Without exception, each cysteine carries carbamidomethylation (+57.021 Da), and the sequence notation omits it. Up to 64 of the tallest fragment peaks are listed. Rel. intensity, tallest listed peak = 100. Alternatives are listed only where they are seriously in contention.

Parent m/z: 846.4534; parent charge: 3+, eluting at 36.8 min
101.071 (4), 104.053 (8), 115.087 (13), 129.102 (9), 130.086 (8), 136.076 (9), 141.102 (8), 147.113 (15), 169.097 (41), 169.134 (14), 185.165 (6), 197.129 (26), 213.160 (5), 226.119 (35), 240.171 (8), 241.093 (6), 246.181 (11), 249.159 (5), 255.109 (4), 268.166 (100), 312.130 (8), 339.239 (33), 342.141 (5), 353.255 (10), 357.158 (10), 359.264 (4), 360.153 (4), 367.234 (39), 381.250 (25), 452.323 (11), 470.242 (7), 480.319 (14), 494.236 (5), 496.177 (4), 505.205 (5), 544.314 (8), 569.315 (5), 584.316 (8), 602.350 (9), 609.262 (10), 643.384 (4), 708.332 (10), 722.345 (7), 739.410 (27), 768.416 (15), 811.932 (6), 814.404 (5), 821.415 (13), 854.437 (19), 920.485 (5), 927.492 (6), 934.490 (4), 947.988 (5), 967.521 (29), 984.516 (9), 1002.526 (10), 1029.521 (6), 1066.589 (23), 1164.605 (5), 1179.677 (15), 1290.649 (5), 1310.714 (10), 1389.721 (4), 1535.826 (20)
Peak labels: 101.071 -> immonium Q, 104.053 -> immonium M, 129.102 -> y1-H2O, 130.086 -> y1-NH3, 136.076 -> immonium Y, 141.102 -> internal-PA-CO, 147.113 -> y1, 169.097 -> internal-PA, 169.134 -> a2, 185.165 -> internal-VI-CO, 197.129 -> b2, 213.160 -> internal-VI, 226.119 -> internal-PQ, 240.171 -> a3, 246.181 -> y2, 268.166 -> b3, 339.239 -> a4, 357.158 -> internal-PQM, 359.264 -> y3, 367.234 -> b4, 381.250 -> internal-PAVI, 452.323 -> a5, 470.242 -> internal-PQML, 480.319 -> b5, 494.236 -> internal-HNEI, 496.177 -> internal-DHNE, 544.314 -> internal-PAVIY, 569.315 -> internal-PQMLV, 602.350 -> y5, 643.384 -> b6, 739.410 -> y6, 768.416 -> y13 2+, 811.932 -> y14 2+, 854.437 -> y7, 947.988 -> y18 2+, 967.521 -> y8, 984.516 -> b11-H2O, 1002.526 -> b11, 1029.521 -> y19 2+, 1066.589 -> y9, 1179.677 -> y10, 1310.714 -> y11, 1535.826 -> y13
Putative peptide: VPAVIYGGSASPQMLVLDHNEIVK
Confidence: 99%
Not ruled out: none found
Chemical formula: C114H185N29O34S
Monoisotopic mass: 2536.3359 Da
Intensity explained: 83%
Cleavages seen: 17 of 23
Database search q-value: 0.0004
From protein: Large ribosomal subunit protein bL25 (rplY, A0A291INI7)
Location: 29-52
Neutral mass: 2536.338 Da
Residues whose order the peaks leave open: V1-P2, G7-A10, P12-Q13, N20-E21

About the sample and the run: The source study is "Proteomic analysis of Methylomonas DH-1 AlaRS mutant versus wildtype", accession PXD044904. The sample was obtained from Methylomonas sp. Conditions of this sample: strain: DH-1; material: cells; medium: nitrate mineral salts medium with 20% methane. The digestion used trypsin. The measurements used Q Exactive Plus as the mass spectrometer and HCD for fragmentation.